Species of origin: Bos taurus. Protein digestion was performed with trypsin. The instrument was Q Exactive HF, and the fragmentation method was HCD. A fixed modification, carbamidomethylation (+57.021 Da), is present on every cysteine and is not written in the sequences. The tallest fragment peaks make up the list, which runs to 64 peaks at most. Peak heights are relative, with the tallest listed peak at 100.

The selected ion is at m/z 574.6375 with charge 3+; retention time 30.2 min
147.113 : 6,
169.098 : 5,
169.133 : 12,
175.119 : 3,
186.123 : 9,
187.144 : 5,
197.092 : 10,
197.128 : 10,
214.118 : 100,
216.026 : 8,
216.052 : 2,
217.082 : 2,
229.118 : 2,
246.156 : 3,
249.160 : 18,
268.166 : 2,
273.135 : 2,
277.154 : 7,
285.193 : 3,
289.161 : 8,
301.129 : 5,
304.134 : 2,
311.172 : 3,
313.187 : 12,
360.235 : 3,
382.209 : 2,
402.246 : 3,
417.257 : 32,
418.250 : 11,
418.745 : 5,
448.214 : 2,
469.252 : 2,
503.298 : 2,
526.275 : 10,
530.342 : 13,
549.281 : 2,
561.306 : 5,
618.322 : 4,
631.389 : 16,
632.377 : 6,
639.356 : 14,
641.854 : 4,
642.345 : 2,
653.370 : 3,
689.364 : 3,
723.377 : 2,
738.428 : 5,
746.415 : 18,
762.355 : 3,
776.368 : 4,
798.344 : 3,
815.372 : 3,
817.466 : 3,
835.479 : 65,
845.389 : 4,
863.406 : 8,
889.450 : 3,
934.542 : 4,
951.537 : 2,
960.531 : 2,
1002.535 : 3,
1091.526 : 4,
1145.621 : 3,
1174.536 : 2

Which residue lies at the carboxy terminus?
K (lysine).

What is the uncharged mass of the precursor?
The value is 1720.891 Da, the product of (m/z − 1.00728) and 3.

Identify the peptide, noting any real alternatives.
{"YLYHGQTLDTLGGRK": "confident"}

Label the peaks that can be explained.
y4 417.257 | a2 249.160 | y7 746.415 | y6 631.389 | y5 530.342 | b7 863.406 | b2 277.154 | y1 147.113 | b7-H2O 845.389 | b9 1091.526 | y12(2+) 641.854 | b6 762.355 | y3 360.235 | y11 1145.621 | y13(2+) 723.377
Probably co-isolated: VNVPVIGGHAGK [z=2] - b2 214.118 | b3 313.187 | y5 469.252 | y6 526.275 | y7 639.356 | y8 738.428 | y9 835.479 | y10 934.542